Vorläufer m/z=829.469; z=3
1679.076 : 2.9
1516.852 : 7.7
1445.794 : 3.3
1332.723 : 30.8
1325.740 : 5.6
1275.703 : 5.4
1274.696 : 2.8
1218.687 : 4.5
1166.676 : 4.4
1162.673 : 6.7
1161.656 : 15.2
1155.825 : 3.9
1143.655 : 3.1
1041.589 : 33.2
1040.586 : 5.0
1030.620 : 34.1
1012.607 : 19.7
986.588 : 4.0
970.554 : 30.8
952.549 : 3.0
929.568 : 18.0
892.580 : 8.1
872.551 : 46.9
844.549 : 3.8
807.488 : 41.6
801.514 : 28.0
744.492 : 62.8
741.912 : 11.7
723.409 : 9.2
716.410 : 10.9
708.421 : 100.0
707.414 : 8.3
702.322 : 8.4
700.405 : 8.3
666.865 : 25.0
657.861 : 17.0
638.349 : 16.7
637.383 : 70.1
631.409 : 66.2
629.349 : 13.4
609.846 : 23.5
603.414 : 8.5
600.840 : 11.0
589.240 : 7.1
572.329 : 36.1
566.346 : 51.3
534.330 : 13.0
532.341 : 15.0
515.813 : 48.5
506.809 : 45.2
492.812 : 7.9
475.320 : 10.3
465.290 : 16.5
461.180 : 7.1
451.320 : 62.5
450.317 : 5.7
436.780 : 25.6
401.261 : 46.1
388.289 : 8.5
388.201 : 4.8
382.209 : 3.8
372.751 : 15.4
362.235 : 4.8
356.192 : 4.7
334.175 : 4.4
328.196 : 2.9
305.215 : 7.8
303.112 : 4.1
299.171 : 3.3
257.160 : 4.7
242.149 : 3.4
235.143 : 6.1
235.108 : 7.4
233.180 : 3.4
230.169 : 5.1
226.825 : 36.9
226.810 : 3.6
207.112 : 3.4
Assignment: [+304.2071]-GLGVLGAGTMGGGIAYVAADK[+304.2071] [almost certain]
Mods: a TMTpro tag on the N-terminus and a TMTpro tag on K21
Chemical formula: C98[13C]14H186N24[15N]4O32S
Intensity explained: 59%
Protein match: enoyl-CoA hydratase (Bd1836, Q6MM12)
Position in protein: 320-340
Species: Bdellovibrio bacteriovorus
Observed mass: 2485.385 Da
Residues the ladder does not order: none
Identified fragments:
  708.42 y4
  637.38 y3
  631.41 b4
  744.49 b5
  451.32 y1
  566.35 y2
  872.55 b7
  807.49 y5
  1030.62 b9
  1041.59 y7
  1332.72 b13
  970.55 y6
  801.51 b6
  1012.61 b9-H2O
  929.57 b8
  1161.66 b10
  532.34 b3
  475.32 b2
  603.41 a4
  305.22 whole tag
  1516.85 b15
  235.11 int. AY
  1325.74 y11
  1275.70 b12
  362.24 b1
  1218.69 b11
  334.18 int. AYV
  303.11 int. MGGG
  207.11 int. AY-CO
  242.15 int. LGA
  299.17 int. LGAG
  1143.66 b10-H2O
  952.55 y6-H2O

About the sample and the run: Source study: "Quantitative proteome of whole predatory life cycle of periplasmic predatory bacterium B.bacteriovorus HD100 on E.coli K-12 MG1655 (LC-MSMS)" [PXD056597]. Sample: Bdellovibrio bacteriovorus HD100. The study measures the proteome of the predatory bacterium Bdellovibrio bacteriovorus HD100 across its whole predatory life cycle on Escherichia coli K-12 MG1655 prey, sampling from 15 min to 7 h after mixing, plus attack-phase predator and prey-only controls. Each biological replicate (five in total) was TMTpro 18-plex labelled with a pooled reference, then fractionated at high pH before LC-MS/MS. Conditions of this sample: strain: HD100 and K-12 MG1655; material: cell pellet; genotype: wild type; medium: Ca/HEPES buffer. Proteolytic enzyme: trypsin. The measurements were made on Orbitrap Fusion Lumos.